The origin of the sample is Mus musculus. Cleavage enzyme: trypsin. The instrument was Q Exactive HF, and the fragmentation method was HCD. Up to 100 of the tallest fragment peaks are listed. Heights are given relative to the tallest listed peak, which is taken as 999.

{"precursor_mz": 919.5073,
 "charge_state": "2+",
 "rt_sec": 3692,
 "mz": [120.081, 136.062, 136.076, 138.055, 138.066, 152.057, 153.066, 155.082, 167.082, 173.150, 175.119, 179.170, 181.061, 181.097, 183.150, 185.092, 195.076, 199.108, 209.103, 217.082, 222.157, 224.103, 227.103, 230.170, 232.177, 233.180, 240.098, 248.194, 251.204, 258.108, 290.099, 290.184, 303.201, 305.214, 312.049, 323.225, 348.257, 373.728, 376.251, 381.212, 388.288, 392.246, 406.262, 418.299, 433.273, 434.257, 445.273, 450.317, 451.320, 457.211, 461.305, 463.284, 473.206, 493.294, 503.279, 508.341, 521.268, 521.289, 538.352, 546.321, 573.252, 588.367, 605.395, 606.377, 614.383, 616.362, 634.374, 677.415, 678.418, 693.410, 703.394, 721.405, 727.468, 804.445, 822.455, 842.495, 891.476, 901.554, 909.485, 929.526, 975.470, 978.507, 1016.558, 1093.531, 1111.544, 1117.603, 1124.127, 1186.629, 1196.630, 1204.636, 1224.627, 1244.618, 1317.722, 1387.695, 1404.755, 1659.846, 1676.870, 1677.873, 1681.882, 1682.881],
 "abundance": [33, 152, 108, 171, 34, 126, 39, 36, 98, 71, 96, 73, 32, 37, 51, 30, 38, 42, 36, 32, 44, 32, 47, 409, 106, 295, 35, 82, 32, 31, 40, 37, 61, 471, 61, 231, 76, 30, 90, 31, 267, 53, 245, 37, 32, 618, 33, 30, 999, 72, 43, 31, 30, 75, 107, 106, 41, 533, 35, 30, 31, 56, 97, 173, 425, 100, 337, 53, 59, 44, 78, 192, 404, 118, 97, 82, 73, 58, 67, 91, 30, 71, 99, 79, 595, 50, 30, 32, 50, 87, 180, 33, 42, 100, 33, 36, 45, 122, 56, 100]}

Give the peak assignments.
451.320 -> y(1); 614.383 -> y(2); 727.468 -> y(3); 842.495 -> y(4); 929.526 -> y(5); 1016.558 -> y(6); 1117.603 -> y(7); 1204.636 -> y(8); 1317.722 -> y(9); 1404.755 -> y(10); 434.257 -> b(1); 521.289 -> b(2); 634.374 -> b(3); 721.405 -> b(4); 822.455 -> b(5); 909.485 -> b(6); 1111.544 -> b(8); 1224.627 -> b(9); 1387.695 -> b(10); 1186.629 -> y(8)-H2O; 503.279 -> b(2)-H2O; 616.362 -> b(3)-H2O; 703.394 -> b(4)-H2O; 804.445 -> b(5)-H2O; 891.476 -> b(6)-H2O; 978.507 -> b(7)-H2O; 1093.531 -> b(8)-H2O; 406.262 -> a(1); 493.294 -> a(2); 606.377 -> a(3); 693.410 -> a(4); 1196.630 -> a(9); 290.099 -> internal SSD; 136.076 -> imm. Y; 305.214 -> whole tag

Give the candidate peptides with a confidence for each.
[TMTpro]-ESLSTSSDLYK[TMTpro], 0.99

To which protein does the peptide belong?
Pumilio homolog 2 (Pum2, Q80U58), residues 586 to 596.

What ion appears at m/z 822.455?
The ion at m/z 822.455 is b(5), corresponding to the first 5 residues (ESLST), charge 1+.

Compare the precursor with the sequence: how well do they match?
The calculated m/z equals 919.5056; accordingly, the error equals +1.9 ppm.

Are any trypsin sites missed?
No missed cleavages.